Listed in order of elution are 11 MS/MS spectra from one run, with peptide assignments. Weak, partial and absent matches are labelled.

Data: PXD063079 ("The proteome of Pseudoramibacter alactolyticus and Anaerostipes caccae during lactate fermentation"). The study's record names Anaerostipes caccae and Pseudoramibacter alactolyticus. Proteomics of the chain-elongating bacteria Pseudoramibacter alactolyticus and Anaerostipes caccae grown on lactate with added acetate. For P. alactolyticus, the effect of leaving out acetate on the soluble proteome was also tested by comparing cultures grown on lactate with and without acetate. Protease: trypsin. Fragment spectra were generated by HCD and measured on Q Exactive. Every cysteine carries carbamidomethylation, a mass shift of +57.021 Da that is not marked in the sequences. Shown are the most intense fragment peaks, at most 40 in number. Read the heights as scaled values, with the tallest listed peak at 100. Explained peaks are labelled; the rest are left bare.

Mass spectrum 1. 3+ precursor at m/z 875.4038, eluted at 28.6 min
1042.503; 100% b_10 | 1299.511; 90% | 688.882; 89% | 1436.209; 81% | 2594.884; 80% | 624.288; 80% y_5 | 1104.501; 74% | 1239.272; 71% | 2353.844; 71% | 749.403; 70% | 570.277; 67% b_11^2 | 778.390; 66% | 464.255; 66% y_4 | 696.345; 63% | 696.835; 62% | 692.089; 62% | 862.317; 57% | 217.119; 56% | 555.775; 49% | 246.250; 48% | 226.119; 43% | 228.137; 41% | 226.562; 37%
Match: GAAETVRENNPLAGCCAQVCPYGK at M+2, probability 60%
Observed mass: 2623.190 Da (M+2 peak)

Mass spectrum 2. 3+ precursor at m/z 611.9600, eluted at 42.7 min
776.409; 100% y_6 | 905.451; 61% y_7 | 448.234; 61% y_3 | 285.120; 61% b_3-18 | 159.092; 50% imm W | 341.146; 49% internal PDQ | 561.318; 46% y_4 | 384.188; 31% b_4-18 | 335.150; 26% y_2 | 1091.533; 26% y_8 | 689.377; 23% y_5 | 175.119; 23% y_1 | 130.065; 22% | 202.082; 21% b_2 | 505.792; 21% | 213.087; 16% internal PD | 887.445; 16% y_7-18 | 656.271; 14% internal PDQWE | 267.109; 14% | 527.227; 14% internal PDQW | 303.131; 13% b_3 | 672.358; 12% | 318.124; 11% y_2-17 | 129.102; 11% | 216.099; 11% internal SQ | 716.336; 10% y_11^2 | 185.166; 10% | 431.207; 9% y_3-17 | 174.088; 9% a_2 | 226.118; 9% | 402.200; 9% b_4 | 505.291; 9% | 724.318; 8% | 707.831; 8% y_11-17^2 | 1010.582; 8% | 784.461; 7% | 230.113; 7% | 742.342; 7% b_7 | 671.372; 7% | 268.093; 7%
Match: NSTVPDQWESQILCR at M+1, probability 99%
Mods: only the fixed ones; Monoisotopic mass: 1831.8523 Da; Source protein: Uncharacterized protein (ANACAC_01344, B0MCQ2); Location: 353-367; Observed mass: 1832.858 Da (M+1 peak)

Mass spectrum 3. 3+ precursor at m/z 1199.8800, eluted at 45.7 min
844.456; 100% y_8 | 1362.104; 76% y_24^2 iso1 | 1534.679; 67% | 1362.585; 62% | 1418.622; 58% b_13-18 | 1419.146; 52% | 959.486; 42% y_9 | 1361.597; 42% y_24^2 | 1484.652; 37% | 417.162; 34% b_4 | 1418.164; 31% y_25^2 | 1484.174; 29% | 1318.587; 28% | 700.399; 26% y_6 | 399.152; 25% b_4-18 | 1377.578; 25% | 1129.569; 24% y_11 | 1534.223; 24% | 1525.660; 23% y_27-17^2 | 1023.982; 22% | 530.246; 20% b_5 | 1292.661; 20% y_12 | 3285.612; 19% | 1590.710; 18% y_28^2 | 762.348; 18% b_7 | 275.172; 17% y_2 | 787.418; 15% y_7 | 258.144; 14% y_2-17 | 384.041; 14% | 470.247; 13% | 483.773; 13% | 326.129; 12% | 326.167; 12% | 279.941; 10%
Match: ADTEITMLSLDDMDDRDETHYGLN[+0.9840]GSPTQVQK at M+1, probability 90%
Mods: deamidation on N24; Monoisotopic mass: 3595.5930 Da; Source protein: Electron transfer flavoprotein small subunit (ANACAC_01351, B0MCQ9); Location: 221-252; Observed mass: 3596.618 Da (M+1 peak)

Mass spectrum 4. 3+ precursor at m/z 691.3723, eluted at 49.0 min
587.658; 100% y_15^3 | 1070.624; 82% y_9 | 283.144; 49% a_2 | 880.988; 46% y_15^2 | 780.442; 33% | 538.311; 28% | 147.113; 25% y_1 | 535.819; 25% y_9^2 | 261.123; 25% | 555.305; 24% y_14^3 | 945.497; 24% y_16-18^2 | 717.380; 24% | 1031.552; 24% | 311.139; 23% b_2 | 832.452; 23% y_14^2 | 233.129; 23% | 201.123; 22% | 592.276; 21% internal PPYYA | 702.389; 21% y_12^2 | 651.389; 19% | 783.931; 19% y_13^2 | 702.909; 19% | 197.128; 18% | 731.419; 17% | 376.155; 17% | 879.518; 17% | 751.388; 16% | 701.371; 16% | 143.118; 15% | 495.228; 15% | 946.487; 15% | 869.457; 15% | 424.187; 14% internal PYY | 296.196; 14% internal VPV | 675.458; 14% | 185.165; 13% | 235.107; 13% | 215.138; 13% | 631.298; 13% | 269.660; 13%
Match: YFPPYYAVPVIREDTLK at M+1, probability 90%
Mods: none; Monoisotopic mass: 2070.0826 Da; Source protein: ABC transporter, substrate-binding protein, QAT family (ANACAC_03812, B0MJK0); Location: 458-474; Observed mass: 2071.095 Da (M+1 peak)

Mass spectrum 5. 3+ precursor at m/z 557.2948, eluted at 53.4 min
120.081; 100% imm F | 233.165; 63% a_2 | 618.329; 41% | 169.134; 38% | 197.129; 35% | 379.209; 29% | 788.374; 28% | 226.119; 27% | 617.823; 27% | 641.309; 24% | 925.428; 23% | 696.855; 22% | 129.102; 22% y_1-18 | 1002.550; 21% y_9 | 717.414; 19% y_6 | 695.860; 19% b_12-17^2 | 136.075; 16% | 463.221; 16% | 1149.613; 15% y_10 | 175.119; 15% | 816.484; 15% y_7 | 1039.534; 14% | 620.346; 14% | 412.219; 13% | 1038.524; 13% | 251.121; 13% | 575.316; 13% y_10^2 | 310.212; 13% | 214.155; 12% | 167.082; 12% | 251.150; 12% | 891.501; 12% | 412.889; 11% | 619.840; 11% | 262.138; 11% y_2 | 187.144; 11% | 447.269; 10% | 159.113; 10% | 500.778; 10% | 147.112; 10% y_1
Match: FIQMFADVVKEVDK at M+1, probability 85%
Mods: none; Monoisotopic mass: 1667.8593 Da; Source protein: Pyruvate, phosphate dikinase (ppdK, B0MAG9); Location: 137-150; Observed mass: 1668.863 Da (M+1 peak)

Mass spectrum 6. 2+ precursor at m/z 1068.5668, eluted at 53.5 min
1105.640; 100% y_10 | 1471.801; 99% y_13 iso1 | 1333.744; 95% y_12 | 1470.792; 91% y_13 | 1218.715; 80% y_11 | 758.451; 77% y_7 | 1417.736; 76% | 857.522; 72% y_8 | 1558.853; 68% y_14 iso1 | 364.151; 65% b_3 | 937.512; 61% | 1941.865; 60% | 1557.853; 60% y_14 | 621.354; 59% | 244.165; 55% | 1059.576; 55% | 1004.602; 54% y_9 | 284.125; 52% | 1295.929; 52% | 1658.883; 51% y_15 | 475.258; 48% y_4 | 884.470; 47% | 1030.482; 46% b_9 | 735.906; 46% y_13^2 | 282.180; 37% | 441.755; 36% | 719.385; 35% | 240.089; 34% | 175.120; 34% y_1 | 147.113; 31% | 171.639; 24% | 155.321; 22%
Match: FDTLTSHDITFVGIIQTAR at M+1, probability 99%
Mods: none; Monoisotopic mass: 2134.1059 Da; Source protein: Aconitase domain protein (ANACAC_01202, B0MCB1); Location: 65-83; Observed mass: 2135.119 Da (M+1 peak)

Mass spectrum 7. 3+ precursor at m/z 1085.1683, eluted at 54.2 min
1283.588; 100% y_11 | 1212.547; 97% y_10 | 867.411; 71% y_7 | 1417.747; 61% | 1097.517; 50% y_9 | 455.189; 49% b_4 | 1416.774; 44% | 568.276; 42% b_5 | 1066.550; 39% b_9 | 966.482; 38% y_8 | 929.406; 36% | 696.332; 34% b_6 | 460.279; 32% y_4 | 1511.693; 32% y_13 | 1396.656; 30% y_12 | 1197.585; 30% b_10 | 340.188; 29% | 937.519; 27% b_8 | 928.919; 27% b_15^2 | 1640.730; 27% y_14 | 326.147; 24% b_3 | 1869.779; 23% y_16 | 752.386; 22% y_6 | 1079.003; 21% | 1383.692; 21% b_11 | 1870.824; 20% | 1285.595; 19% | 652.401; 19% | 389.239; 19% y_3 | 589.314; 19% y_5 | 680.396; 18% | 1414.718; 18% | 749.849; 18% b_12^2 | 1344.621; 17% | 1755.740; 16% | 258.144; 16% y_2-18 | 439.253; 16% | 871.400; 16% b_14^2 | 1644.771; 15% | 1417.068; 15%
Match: TSHEIQKIEMWDNEDLADMVDYEALEK at M+1, probability 99%
Mods: none; Monoisotopic mass: 3251.4639 Da; Source protein: Pyruvate:ferredoxin oxidoreductase (nifJ, B0MBA7); Location: 176-202; Observed mass: 3252.483 Da (M+1 peak)

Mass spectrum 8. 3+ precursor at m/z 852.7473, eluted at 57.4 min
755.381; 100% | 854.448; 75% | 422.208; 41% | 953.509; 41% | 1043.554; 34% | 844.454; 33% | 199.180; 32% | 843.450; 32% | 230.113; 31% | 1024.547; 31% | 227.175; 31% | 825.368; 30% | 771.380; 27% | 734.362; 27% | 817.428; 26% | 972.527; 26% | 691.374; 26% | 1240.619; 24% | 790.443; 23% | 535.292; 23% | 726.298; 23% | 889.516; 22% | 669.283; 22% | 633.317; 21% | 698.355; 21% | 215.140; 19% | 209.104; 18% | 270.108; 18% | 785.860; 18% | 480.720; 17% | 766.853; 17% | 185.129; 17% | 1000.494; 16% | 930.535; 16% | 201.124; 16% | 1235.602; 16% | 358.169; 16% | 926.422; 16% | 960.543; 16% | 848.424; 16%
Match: unassigned
Observed mass: 2555.220 Da

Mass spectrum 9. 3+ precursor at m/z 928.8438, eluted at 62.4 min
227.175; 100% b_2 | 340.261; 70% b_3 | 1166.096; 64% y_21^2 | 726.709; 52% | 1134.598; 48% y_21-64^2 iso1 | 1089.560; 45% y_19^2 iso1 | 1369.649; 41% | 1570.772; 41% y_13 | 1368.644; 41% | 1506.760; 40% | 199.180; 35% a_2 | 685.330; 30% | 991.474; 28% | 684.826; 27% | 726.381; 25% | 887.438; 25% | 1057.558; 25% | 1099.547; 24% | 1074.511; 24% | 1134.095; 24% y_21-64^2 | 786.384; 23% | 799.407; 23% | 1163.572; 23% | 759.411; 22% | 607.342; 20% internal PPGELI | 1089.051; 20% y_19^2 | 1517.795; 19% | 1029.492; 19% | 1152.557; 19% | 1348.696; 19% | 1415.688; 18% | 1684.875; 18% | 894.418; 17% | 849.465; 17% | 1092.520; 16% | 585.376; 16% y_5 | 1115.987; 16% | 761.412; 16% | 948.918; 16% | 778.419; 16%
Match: IILLPGPPGELIPM[+15.9949]FHEQAEPILSR at M+1, probability 70%; else IILLPGPPGELIPMFH[+15.9949]EQAEPILSR at M+1, probability 5%; else IILLPGPPGELIP[+15.9949]MFHEQAEPILSR at M+1, probability 5%
Source protein: Putative competence-damage inducible protein (cinA, B0MJ52); Location: 147-171; Observed mass: 2783.510 Da (M+1 peak)

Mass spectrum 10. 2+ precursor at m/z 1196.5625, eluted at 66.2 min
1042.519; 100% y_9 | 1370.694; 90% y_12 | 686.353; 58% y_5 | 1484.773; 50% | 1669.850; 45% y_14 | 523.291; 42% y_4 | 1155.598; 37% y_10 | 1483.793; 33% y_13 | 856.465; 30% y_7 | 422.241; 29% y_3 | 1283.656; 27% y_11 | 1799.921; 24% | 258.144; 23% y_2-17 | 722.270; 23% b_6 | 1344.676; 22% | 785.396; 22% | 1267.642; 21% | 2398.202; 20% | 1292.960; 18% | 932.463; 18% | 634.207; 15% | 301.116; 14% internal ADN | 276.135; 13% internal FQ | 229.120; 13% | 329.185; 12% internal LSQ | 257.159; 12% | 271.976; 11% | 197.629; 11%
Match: YADNEEWLSQIGEAVYTFQK at M+1, probability 98%
Mods: none; Monoisotopic mass: 2390.1067 Da; Source protein: Polyribonucleotide nucleotidyltransferase (pnp, B0M9S4); Location: 298-317; Observed mass: 2391.110 Da (M+1 peak)

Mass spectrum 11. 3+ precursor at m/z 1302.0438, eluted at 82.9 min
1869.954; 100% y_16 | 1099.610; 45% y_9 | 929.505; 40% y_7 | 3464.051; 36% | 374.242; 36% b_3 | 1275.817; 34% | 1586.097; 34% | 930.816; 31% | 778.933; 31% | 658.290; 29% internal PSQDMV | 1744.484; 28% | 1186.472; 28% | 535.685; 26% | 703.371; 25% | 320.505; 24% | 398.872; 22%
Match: FLLLSPNNLLKPSDGGPVAVPSQDMVLGIYYLTLEK at M+2, probability 50%
Observed mass: 3903.110 Da (M+2 peak)